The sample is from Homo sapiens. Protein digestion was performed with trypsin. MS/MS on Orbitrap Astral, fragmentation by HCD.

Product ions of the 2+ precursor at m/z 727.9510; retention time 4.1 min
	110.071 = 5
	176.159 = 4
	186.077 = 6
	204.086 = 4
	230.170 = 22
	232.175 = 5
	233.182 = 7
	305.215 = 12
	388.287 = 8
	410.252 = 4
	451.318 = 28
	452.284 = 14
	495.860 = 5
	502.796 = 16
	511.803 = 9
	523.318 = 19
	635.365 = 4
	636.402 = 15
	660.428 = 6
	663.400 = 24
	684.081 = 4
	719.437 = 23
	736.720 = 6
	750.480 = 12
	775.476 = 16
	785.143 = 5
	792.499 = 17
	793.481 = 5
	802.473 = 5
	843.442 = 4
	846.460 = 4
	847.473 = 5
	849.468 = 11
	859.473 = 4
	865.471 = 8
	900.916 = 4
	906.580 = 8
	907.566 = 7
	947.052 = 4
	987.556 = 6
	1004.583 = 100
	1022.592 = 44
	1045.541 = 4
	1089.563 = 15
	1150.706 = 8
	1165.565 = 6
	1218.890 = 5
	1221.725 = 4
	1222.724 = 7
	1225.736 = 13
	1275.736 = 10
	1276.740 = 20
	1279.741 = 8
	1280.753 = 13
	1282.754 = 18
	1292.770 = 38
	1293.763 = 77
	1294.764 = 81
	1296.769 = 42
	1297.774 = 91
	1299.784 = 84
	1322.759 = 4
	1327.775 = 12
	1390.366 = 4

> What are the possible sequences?
[TMTpro]-FAIRPDK[TMTpro], 0.95

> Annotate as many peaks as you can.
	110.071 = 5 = unknown
	176.159 = 4 = unknown
	186.077 = 6 = unknown
	204.086 = 4 = unknown
	230.170 = 22 = unknown
	232.175 = 5 = unknown
	233.182 = 7 = unknown
	305.215 = 12 = tag ion
	388.287 = 8 = unknown
	410.252 = 4 = y4++
	451.318 = 28 = y1
	452.284 = 14 = b1
	495.860 = 5 = unknown
	502.796 = 16 = b6++
	511.803 = 9 = unknown
	523.318 = 19 = b2
	635.365 = 4 = unknown
	636.402 = 15 = b3
	660.428 = 6 = unknown
	663.400 = 24 = y3
	684.081 = 4 = unknown
	719.437 = 23 = p-NH3++
	736.720 = 6 = unknown
	750.480 = 12 = unknown
	775.476 = 16 = b4-NH3
	785.143 = 5 = unknown
	792.499 = 17 = b4
	793.481 = 5 = unknown
	802.473 = 5 = y4-NH3
	843.442 = 4 = unknown
	846.460 = 4 = unknown
	847.473 = 5 = unknown
	849.468 = 11 = unknown
	859.473 = 4 = unknown
	865.471 = 8 = unknown
	900.916 = 4 = unknown
	906.580 = 8 = unknown
	907.566 = 7 = unknown
	947.052 = 4 = unknown
	987.556 = 6 = b6-NH3
	1004.583 = 100 = b6
	1022.592 = 44 = unknown
	1045.541 = 4 = unknown
	1089.563 = 15 = unknown
	1150.706 = 8 = unknown
	1165.565 = 6 = unknown
	1218.890 = 5 = unknown
	1221.725 = 4 = unknown
	1222.724 = 7 = unknown
	1225.736 = 13 = unknown
	1275.736 = 10 = unknown
	1276.740 = 20 = unknown
	1279.741 = 8 = unknown
	1280.753 = 13 = unknown
	1282.754 = 18 = unknown
	1292.770 = 38 = unknown
	1293.763 = 77 = unknown
	1294.764 = 81 = unknown
	1296.769 = 42 = unknown
	1297.774 = 91 = unknown
	1299.784 = 84 = unknown
	1322.759 = 4 = unknown
	1327.775 = 12 = unknown
	1390.366 = 4 = unknown

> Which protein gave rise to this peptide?
NADH-cytochrome b5 reductase 3 (CYB5R3, P00387), residues 157 to 163.